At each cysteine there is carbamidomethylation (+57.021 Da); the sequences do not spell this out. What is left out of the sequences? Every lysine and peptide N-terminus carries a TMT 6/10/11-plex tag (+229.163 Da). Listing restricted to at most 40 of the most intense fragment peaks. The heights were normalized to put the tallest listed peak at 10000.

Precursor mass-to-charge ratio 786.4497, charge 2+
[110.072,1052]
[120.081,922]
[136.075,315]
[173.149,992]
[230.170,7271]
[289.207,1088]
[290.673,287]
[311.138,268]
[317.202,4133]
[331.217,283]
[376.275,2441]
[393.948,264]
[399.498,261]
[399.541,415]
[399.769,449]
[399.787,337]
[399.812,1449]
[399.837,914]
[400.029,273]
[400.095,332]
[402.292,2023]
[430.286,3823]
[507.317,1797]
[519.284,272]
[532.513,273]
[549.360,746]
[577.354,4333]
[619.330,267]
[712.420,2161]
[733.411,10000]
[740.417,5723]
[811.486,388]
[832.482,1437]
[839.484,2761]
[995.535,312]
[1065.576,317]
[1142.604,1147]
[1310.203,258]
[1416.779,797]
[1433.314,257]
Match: SIFYVPEMK
How sure: 99%
Bond coverage: 7 of 8
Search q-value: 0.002
Protein match: Heat shock protein 75 kDa, mitochondrial (Trap1, Q5XHZ0)
Position in protein: 343-351
Neutral mass: 1570.885 Da
Fragment annotation:
120.08: F immonium
136.08: Y immonium
230.17: cleaved tag
289.21: a_1
311.14: internal FY
317.20: b_1
376.28: y_1
402.29: a_2
430.29: b_2
507.32: y_2
549.36: a_3
577.35: b_3
619.33: y_3-17
712.42: a_4
733.41: y_4
740.42: b_4
811.49: a_5
832.48: y_5
839.48: b_5
995.54: y_6
1065.58: b_7
1142.60: y_7

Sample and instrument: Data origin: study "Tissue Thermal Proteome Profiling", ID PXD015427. organism=Rattus norvegicus. Digestion: trypsin. Mass spectrometer: Q Exactive. Fragmentation method: HCD.